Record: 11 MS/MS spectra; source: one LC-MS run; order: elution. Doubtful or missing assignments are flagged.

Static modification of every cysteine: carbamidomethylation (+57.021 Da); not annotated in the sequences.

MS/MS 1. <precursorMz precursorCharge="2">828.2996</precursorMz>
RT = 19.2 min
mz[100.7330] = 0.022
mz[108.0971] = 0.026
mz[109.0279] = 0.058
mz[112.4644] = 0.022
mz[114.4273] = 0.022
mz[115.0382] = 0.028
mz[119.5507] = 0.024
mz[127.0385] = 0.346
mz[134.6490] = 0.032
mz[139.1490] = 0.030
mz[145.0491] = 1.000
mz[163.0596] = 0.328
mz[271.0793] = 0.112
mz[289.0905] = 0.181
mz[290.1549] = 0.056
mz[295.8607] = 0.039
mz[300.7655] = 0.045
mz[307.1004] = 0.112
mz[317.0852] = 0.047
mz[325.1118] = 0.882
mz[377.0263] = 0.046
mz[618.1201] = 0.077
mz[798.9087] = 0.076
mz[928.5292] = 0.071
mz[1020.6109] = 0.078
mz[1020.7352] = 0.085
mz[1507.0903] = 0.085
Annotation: none
Best match: unknown

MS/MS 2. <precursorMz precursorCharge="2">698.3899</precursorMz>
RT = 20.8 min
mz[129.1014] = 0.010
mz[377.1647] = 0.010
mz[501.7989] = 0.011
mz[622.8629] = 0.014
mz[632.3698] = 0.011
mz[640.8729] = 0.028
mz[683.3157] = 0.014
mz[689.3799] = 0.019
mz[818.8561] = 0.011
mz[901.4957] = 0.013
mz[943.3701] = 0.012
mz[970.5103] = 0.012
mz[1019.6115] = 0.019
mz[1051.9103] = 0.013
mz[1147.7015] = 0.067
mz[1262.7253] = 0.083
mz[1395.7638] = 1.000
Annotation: none
Best match: no reliable match

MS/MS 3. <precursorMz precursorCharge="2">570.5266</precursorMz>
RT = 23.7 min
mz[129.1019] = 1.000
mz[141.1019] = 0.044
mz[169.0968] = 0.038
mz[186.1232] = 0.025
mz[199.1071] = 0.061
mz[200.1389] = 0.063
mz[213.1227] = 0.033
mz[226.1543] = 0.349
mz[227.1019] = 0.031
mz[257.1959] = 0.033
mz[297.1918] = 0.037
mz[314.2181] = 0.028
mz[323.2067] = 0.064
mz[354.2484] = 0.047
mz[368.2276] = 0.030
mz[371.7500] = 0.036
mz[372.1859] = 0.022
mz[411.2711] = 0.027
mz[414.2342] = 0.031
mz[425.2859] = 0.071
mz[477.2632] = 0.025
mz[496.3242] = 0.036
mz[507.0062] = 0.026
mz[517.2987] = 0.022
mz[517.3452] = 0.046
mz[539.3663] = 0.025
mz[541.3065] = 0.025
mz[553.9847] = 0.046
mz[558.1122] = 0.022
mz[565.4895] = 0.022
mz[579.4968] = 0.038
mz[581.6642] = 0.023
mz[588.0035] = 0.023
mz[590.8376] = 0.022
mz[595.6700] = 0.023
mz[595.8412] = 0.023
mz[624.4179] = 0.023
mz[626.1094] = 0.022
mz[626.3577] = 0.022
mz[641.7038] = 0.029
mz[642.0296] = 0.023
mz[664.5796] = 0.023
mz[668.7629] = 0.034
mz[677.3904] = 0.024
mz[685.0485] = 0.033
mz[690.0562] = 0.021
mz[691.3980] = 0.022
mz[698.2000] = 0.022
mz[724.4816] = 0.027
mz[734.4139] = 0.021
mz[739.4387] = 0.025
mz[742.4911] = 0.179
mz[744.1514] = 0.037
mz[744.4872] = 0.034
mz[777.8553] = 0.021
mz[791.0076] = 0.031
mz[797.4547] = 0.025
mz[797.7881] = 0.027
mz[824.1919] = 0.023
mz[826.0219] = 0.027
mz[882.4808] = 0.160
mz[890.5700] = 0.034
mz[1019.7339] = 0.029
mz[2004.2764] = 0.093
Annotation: none
Best match: no confident match

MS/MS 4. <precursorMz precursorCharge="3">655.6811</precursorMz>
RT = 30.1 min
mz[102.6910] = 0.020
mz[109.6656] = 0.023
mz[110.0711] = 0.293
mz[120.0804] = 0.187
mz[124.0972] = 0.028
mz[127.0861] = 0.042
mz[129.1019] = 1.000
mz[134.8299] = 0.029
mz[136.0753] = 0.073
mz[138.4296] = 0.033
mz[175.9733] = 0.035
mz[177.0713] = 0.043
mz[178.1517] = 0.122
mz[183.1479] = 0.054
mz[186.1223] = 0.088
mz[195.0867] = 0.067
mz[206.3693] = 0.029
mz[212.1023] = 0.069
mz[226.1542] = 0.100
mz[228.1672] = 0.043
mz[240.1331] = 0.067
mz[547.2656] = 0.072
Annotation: none
Best match: unassigned

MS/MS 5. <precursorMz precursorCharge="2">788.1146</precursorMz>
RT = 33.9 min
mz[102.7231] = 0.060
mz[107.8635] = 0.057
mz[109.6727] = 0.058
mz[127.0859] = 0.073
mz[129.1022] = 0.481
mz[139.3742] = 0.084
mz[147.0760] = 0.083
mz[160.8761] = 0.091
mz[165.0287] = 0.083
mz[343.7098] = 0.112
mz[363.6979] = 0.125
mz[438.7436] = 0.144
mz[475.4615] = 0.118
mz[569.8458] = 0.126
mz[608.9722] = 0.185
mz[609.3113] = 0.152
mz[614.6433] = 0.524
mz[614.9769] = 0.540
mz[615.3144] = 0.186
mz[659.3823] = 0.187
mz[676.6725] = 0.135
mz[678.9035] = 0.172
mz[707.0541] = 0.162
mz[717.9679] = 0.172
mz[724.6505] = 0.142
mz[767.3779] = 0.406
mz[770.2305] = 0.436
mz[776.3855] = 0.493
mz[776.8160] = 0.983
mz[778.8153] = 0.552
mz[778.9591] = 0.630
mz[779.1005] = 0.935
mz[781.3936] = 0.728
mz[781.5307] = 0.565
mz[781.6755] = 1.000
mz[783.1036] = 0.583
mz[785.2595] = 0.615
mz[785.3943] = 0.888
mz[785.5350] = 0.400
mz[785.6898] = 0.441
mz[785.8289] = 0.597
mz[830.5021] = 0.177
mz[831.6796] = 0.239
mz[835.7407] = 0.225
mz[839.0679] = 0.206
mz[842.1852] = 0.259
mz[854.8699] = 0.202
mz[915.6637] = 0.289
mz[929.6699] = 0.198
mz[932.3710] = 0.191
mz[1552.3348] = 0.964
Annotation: none
Best match: no reliable match

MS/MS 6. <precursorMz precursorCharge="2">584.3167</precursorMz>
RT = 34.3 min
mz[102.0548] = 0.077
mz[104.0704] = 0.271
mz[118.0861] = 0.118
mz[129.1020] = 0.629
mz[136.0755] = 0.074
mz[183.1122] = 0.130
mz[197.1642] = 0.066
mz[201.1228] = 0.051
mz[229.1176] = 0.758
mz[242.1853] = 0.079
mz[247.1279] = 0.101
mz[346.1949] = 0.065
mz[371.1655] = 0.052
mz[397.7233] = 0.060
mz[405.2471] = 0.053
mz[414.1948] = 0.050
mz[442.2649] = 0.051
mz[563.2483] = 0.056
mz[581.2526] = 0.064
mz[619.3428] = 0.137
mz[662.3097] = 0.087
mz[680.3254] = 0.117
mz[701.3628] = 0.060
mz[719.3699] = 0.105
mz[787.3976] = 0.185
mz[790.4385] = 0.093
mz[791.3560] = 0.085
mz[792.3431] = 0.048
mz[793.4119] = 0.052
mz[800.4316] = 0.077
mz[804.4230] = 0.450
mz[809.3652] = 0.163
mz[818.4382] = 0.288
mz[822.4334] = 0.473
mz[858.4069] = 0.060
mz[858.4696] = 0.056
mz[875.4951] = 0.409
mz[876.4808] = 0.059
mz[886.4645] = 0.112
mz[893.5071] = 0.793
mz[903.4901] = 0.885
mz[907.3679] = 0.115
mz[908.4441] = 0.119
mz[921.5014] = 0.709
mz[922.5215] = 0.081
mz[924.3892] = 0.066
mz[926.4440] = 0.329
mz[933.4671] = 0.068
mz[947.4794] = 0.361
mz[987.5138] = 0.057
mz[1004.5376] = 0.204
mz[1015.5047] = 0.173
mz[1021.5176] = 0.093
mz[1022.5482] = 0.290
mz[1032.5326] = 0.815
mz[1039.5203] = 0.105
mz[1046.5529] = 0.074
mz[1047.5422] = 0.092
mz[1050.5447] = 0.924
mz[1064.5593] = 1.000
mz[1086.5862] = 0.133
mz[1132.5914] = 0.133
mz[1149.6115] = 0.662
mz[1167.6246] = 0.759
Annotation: none
Best match: unidentified

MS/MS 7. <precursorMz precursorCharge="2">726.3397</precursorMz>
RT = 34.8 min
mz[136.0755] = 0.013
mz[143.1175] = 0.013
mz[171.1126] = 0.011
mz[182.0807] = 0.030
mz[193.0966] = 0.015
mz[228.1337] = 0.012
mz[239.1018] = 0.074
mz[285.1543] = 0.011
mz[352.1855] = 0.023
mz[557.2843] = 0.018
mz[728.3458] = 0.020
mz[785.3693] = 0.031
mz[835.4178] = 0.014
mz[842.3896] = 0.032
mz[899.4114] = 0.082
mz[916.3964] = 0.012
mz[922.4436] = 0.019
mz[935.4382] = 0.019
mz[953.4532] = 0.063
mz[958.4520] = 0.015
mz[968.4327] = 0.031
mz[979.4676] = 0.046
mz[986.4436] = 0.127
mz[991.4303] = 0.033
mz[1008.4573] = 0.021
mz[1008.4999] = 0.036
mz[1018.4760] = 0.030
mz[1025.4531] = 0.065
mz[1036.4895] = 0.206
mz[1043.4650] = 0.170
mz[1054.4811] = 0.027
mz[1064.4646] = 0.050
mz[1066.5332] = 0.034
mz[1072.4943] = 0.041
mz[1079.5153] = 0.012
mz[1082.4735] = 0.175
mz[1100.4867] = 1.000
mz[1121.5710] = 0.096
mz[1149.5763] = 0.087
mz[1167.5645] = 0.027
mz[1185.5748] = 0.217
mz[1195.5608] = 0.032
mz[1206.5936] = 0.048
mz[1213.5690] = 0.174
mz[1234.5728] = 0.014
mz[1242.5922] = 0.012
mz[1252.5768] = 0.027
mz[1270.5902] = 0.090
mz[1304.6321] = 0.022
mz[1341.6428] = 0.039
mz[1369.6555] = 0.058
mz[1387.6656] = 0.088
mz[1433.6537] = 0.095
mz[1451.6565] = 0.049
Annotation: none
Best match: no reliable match

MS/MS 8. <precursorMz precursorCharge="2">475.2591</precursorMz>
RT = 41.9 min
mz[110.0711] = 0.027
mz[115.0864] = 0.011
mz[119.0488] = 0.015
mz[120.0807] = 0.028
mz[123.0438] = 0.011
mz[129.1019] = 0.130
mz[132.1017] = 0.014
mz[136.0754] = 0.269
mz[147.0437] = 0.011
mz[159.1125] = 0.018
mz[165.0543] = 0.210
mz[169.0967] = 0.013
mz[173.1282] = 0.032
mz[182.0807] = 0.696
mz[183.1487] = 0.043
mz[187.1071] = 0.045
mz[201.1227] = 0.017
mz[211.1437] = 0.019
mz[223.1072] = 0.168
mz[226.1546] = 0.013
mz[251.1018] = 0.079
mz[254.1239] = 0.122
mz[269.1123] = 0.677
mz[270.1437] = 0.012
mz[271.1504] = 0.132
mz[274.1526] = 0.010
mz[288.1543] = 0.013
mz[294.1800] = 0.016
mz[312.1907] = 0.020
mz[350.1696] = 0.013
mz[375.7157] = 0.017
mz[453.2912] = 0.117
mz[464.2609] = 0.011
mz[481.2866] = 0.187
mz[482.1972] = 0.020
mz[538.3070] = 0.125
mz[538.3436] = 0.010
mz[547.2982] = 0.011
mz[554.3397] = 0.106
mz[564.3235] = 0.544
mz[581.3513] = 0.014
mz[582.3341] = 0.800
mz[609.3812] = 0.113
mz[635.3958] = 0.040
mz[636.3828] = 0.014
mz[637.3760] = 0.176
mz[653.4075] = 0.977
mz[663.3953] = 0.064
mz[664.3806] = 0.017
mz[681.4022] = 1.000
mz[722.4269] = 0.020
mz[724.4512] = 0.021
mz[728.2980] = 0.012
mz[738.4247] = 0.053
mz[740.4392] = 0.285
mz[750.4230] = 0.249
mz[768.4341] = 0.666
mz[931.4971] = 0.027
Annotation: 182.0807 y1 +Y, 269.1123 y2 +S, 271.1504 b2 +NR, 481.2866 b4 +PI, 582.3341 b5 +T, 681.4022 b6 +V, 768.4341 b7 +S, 251.1018 y2-H2O, 350.1696 y3-H2O, 254.1239 b2-NH3, 464.2609 b4-NH3, 564.3235 b5-H2O, 663.3953 b6-H2O, 664.3806 b6-NH3, 750.4230 b7-H2O, 375.7157 b7-H2O++, 453.2912 a4, 554.3397 a5, 653.4075 a6, 740.4392 a7, 159.1125 VS-CO internal, 169.0967 VS-H2O internal, 173.1282 TV-CO internal, 183.1487 PI-CO internal, 187.1071 VS internal, 201.1227 TV internal, 211.1437 PI internal, 270.1437 TVS-H2O internal, 288.1543 TVS internal, 294.1800 PIT-H2O internal, 312.1907 PIT internal, 136.0754 immonium Y
Best match: NRPITVSY
ID confidence: good
Theoretical neutral mass: 948.5029 Da

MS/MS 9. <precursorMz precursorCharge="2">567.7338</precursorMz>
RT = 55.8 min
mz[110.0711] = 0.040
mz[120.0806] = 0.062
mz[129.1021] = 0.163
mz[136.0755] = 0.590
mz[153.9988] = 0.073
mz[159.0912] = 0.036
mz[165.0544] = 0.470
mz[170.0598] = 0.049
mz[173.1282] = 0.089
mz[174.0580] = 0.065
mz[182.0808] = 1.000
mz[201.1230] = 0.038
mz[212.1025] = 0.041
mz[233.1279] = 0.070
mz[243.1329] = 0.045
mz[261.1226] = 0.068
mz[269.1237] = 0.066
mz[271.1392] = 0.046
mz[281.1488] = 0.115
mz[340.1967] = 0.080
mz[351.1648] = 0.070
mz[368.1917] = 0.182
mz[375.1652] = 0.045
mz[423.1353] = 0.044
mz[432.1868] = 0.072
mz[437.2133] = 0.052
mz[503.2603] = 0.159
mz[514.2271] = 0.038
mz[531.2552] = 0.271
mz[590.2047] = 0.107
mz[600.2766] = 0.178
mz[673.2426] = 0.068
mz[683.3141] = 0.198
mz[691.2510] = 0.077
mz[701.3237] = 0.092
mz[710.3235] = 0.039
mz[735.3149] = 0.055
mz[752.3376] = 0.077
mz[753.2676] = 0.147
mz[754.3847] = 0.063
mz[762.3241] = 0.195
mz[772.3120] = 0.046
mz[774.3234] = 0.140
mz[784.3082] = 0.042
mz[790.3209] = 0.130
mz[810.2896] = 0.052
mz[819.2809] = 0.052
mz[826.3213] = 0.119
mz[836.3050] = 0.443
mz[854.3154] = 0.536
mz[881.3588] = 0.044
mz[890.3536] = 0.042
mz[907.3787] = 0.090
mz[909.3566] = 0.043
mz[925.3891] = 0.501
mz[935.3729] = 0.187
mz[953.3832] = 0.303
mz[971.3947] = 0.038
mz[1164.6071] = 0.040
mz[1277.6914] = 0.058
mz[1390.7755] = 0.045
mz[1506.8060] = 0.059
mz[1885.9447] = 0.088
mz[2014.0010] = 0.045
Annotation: none
Best match: no peptide assigned

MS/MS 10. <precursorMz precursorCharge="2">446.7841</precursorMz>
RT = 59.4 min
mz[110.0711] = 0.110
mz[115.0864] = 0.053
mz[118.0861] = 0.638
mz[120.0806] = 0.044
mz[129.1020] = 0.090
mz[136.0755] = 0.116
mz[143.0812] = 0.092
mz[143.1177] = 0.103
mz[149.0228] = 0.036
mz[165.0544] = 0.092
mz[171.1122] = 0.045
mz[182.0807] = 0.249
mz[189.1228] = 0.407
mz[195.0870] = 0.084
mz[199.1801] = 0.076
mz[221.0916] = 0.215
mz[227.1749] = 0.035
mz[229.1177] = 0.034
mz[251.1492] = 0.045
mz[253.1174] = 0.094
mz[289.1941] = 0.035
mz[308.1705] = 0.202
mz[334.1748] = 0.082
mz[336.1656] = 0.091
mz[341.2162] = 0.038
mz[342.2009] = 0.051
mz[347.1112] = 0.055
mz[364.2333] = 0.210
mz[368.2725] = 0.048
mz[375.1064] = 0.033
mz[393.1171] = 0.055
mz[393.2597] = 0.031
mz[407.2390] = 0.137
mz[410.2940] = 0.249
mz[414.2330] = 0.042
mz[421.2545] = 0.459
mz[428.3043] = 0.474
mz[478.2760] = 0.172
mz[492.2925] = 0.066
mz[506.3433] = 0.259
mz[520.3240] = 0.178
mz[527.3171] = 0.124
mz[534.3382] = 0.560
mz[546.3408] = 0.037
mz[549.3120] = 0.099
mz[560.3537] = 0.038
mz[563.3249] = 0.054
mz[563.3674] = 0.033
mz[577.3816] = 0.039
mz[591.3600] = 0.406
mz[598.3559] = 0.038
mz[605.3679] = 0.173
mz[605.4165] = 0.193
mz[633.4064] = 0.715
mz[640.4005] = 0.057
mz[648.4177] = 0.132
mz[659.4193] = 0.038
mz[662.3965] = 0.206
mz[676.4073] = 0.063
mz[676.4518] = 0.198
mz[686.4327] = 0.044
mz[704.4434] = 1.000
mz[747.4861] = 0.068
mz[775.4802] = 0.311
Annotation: 118.0861 y1 +V, 189.1228 y2 +A, 227.1749 b2 +IL, 364.2333 b3 +H, 421.2545 b4 +G, 534.3382 b5 +L, 633.4064 b6 +V, 704.4434 b7 +A, 775.4802 b8 +A, 171.1122 y2-H2O, 341.2162 y4-H2O, 686.4327 b7-H2O, 199.1801 a2, 393.2597 a4, 506.3433 a5, 676.4518 a7, 747.4861 a8, 115.0864 AA-CO internal, 143.0812 AA internal, 195.0870 HG internal, 251.1492 LH internal, 308.1705 LHG internal, 407.2390 HGLV internal, 110.0711 immonium H
Best match: ILHGLVAAV
ID confidence: good
Runners-up: VLHALGLAV, speculative
The evidence is split between these peptides.
Theoretical neutral mass: 891.5542 Da

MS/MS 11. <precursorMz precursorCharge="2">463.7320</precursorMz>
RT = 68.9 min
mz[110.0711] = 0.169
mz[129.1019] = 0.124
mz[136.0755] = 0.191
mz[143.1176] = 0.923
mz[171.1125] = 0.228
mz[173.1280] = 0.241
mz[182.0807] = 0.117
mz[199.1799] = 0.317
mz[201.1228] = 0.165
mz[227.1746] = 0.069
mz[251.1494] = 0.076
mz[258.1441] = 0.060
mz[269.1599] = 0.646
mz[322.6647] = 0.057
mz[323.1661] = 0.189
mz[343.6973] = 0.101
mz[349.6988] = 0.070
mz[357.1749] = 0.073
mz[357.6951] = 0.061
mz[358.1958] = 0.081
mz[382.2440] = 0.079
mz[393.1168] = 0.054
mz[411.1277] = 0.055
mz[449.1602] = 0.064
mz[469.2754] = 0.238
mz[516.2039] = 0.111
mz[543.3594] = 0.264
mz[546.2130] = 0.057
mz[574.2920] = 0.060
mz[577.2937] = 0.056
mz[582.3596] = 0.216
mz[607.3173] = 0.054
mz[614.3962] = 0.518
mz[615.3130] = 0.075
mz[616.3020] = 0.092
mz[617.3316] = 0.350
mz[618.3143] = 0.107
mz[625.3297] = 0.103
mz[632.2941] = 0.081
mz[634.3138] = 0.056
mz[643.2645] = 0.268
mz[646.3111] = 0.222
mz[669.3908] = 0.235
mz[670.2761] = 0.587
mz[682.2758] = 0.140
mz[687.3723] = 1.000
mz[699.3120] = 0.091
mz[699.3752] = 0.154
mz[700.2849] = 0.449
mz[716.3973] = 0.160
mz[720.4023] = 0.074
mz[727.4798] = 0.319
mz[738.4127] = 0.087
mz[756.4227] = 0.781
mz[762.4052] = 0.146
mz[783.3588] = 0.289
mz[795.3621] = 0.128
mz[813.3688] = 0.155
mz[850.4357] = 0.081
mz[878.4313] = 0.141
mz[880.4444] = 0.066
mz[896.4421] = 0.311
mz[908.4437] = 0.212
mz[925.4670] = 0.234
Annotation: none
Best match: not identified

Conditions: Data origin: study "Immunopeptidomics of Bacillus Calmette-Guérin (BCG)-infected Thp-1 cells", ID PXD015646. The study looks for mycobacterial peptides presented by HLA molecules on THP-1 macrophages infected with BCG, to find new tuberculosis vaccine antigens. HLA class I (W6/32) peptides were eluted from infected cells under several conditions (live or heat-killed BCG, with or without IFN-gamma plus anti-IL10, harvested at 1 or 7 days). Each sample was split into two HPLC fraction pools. Experimental condition: organism: Homo sapiens infected with Mycobacterium bovis BCG; strain: THP-1; material: macrophage-like cells (PMA-differentiated); treatment: infection with BCG-GFP; extract: HLA class I-bound peptides (W6/32 immunoprecipitation); fraction: pooled even HPLC fractions. These peptides were analyzed without prior protease digestion. Instrument of acquisition: Orbitrap Fusion Lumos.